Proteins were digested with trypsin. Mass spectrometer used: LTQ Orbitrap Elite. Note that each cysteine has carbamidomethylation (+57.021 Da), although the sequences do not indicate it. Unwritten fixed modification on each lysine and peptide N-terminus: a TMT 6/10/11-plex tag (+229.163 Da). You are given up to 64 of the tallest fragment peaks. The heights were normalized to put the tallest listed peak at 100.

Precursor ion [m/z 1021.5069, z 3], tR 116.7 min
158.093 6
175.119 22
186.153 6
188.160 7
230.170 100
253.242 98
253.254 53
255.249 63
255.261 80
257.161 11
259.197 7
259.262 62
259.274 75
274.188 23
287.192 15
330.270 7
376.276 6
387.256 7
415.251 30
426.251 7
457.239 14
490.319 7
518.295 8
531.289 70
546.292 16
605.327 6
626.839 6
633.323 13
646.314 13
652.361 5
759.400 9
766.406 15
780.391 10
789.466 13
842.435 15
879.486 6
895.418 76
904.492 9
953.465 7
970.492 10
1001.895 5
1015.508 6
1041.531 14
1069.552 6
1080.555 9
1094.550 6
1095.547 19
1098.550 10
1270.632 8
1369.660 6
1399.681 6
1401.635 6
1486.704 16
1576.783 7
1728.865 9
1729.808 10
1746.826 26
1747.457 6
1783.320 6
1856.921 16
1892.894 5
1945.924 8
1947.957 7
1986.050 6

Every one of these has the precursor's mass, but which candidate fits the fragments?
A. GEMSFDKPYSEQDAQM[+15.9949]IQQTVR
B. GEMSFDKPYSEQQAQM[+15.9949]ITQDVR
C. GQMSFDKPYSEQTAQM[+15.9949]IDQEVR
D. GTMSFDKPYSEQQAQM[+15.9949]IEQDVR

C.

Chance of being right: 0.99
Matched peaks: y1 at 175.119, y2 at 274.188, y4 at 531.289, y5 at 646.314, y6 at 759.400, b1 at 287.192, b2 at 415.251, b3 at 546.292, b4 at 633.323, b5 at 780.391, b6 at 895.418, b7²⁺ at 626.839, b11 at 1728.865, b12 at 1856.921, y1-NH3 at 158.093, y2-NH3 at 257.161, y7-CH4SO at 842.435, y9-CH4SO at 1041.531, y11-CH4SO at 1270.632, y12-CH4SO at 1399.681, y13-CH4SO at 1486.704, y15-CH4SO at 1746.826, b13-H2O²⁺ at 970.492, a1 at 259.197, a2 at 387.256, a3 at 518.295, a4 at 605.327, precursor-H2O³⁺ at 1015.508, whole tag at 230.170